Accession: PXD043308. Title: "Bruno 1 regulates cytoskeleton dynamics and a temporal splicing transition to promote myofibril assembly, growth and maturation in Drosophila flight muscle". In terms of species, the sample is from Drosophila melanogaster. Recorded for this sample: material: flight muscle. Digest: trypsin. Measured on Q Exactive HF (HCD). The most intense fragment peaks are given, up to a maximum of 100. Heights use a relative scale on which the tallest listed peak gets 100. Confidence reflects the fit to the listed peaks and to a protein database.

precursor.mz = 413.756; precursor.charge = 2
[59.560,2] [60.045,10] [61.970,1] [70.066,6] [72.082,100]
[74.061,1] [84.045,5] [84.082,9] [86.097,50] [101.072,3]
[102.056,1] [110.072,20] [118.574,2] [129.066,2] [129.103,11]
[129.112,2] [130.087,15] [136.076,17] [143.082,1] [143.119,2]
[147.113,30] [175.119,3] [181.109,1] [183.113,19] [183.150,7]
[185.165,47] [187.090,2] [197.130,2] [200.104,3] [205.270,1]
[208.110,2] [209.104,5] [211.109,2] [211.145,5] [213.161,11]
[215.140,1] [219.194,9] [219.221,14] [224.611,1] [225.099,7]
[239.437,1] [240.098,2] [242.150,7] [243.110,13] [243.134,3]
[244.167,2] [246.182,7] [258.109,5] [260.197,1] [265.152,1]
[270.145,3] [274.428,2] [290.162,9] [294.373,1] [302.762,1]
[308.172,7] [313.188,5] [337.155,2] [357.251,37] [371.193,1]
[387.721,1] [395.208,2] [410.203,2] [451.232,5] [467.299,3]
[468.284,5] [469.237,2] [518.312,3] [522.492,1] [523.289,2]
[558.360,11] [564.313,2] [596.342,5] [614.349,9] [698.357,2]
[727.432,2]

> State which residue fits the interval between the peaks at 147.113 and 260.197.
Spacing 113.084 -> leucine or isoleucine (L/I), residue mass 113.084.

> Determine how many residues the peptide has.
Its length is 7 residues.

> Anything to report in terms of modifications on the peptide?
The answer is no.

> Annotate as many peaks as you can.
y1 +K (147.113) | y2 +I (260.197) | y3 +P (357.251) | y5 +EQ (614.349) | y6 +L (727.432) | b2 +VL (213.161) | y1-H2O (129.103) | y1-NH3 (130.087) | y4-H2O (467.299) | y4-NH3 (468.284) | y5-H2O (596.342) | a2 (185.165) | internal PI-CO (183.150) | internal PI (211.145) | internal LE-CO (215.140) | internal EQ-H2O (240.098) | internal LE (243.134) | internal EQ (258.109) | internal LEQ (371.193) | imm P (70.066) | imm V (72.082) | imm E-H2O (84.045) | imm K-NH3 (84.082) | imm L/I (86.097) | imm Q (101.072) | imm E (102.056)

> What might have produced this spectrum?
VLEQPIK, highly likely, 90%

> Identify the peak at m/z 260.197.
Ion y2 is the peak at m/z 260.197: the last 2 residues (IK), charge 1+.

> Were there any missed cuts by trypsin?
Zero.

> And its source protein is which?
Migration and invasion enhancer 1 (CG15456-RA, B7FNM1), residues 95 to 101; it is shared, with other genes numbering 1.

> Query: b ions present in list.
b2.